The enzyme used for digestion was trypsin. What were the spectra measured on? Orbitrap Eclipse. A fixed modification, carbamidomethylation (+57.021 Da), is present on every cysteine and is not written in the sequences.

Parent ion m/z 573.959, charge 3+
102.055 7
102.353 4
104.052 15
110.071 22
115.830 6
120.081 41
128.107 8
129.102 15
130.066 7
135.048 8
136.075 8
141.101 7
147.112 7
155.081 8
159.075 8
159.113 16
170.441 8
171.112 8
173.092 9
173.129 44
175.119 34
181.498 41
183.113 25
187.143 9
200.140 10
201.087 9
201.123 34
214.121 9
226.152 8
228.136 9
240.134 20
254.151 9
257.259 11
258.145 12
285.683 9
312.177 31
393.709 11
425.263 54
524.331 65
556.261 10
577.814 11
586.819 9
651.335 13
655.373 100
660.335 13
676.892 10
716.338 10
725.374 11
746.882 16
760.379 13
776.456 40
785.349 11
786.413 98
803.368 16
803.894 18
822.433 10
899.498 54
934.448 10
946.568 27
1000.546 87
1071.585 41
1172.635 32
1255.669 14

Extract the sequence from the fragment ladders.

Taking the precursor at m/z 573.959 with its charge of 3+, we get a neutral mass of 1718.855 Da.

y series (read from the C-terminus; start 19.018, water plus a proton):
y1 175.119: +156.101 = R
y2 312.177: +137.058 = H
y3 425.263: +113.086 = L/I
y4 524.331: +99.068 = V
y5 655.373: +131.042 = M
y6 786.413: +131.040 = M
y7 899.498: +113.085 = L/I
y8 1000.546: +101.048 = T
y9 1071.585: +71.039 = A
y10 1172.635: +101.050 = T
Mass difference, last y ion to MH+: 547.23 = an open gap

b-ion series, N-terminus onward, starting at 1.007 (a proton):
b2 201.123: +200.116 = possibly L/I + S, or T + V
b(n) 934.448: +733.325 = an open gap

Joining the ladders at b 201.123 and y 1172.635: 347.11 = an open gap

Combined: (200.116 Da)(347.11 Da)TATLMMVLHR. These steps give only the mass of each gap. Any L could be I.

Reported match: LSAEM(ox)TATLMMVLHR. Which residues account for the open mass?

Gap 200.116 -> LS (200.116)
Gap 347.11 -> AEM(ox) (347.115)
Total: 1718.852 Da calculated, 1718.855 Da from the precursor.

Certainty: 99%
Explained peaks:
102.06: E immonium
104.05: M immonium
110.07: H immonium
155.08: int. TA-H2O
159.08: int. SA
173.09: int. TA
173.13: a2
175.12: y1
183.11: b2-H2O
201.09: int. AE
201.12: b2
254.15: b3-H2O
312.18: y2
393.71: y6^2+
425.26: y3
524.33: y4
577.81: y10-H2O^2+
586.82: y10^2+
651.34: y11-H2O^2+
655.37: y5
660.34: y11^2+
716.34: y12-NH3^2+
760.38: y13^2+
786.41: y6
803.37: b8-H2O
803.89: y14^2+
899.50: y7
934.45: b9
1000.55: y8
1071.59: y9
1172.64: y10
1255.67: y11-CH4SO